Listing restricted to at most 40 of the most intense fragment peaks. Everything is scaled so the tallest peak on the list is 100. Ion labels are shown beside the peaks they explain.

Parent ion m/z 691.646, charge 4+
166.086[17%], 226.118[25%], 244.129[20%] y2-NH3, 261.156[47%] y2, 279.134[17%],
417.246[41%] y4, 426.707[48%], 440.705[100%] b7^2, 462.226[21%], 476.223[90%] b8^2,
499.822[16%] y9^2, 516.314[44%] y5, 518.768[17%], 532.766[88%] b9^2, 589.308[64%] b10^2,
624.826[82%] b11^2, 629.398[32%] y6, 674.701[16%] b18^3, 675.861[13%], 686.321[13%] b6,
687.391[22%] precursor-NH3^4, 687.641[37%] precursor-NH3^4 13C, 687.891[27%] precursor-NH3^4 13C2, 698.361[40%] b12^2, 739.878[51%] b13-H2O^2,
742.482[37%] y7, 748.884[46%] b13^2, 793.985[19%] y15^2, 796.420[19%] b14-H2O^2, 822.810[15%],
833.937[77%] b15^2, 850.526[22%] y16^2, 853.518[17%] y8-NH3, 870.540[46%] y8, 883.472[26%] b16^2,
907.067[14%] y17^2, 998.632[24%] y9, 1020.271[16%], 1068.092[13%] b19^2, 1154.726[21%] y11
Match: NGQTREH[Carbamidomethyl]ALLAFTLGVKQLIVGVNK
Confidence: 0.80
Competing matches: [Carbamidomethyl]-NGQTREHALLAFTLGVKQLIVGVNK (confidence 0.05)

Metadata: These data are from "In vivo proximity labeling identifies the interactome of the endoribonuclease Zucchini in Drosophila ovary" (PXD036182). Species: Drosophila melanogaster. Conditions of this sample: material: ovary; genotype: transgenic Zucchini-TurboID; treatment: bait: Zucchini-TurboID; extract: streptavidin-enriched biotinylated peptides. The proteins had been digested by trypsin. Fragmentation: HCD; instrument: Orbitrap Eclipse.